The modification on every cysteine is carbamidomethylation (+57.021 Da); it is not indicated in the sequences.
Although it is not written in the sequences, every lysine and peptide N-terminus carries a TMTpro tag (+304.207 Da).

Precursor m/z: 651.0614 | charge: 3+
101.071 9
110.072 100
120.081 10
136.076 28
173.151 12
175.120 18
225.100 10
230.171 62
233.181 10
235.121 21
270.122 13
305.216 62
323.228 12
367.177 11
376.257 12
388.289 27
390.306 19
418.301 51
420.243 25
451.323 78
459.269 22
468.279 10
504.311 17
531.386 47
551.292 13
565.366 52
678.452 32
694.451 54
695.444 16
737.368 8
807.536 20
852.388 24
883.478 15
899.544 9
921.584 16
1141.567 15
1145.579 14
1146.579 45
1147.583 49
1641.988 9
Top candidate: IIYLNQSHLNK
Confidence in the match: secure
Modified residues: only the fixed ones | Elemental formula: C77[13C]14H149N19[15N]4O23 | Theoretical neutral mass: 1950.1548 Da | Mass error: +3.9 ppm | Cleavages seen: 8 of 10 | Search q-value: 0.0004 | Observed mass: 1950.162 Da | Residues whose order the peaks leave open: Q6-H8
Annotated peaks: {"y1": 451.323, "y2": 565.366, "y3": 678.452, "b1": 418.301, "b2": 531.386, "b3": 694.451, "b4": 807.536, "b5": 921.584, "a1": 390.306, "int. SH": 225.100, "immonium Q": 101.071, "immonium H": 110.072, "immonium Y": 136.076, "tag ion": 305.216}

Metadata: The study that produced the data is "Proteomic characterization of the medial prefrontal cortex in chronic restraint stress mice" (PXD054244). The biological material was derived from Mus musculus. Recorded for this sample: material: medial prefrontal cortex. The sample was digested using trypsin. The instrument used was Orbitrap Fusion Lumos.